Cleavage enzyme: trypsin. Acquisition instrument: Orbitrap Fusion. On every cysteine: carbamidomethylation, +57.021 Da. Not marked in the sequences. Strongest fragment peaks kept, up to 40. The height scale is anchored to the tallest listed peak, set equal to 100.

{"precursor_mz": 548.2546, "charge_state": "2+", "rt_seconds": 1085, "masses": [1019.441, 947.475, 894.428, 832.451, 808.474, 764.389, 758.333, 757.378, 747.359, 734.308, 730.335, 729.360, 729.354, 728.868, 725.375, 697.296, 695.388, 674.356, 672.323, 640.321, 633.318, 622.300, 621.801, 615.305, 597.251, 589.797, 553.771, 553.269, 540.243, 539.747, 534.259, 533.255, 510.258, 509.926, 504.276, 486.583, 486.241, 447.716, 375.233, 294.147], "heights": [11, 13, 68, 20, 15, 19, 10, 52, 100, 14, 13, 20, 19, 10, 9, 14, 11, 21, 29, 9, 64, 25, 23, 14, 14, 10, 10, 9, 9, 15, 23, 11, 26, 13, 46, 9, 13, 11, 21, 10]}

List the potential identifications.
SNFNEESLR - confident

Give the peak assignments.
{"y3": 375.23, "y7²⁺": 447.72, "y4": 504.28, "y5-H2O": 615.31, "y5": 633.32, "y6-H2O": 729.35, "y6-NH3": 730.34, "y6": 747.36, "y7": 894.43}

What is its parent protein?
ParB-like partition protein (NU08_4258, A0A444VSX4, Flavobacterium anhuiense), residues 57 to 65 (not unique: other genes encoding it, 1).

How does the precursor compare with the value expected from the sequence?
Calculation gives m/z 548.2569, hence an error of -4.2 ppm.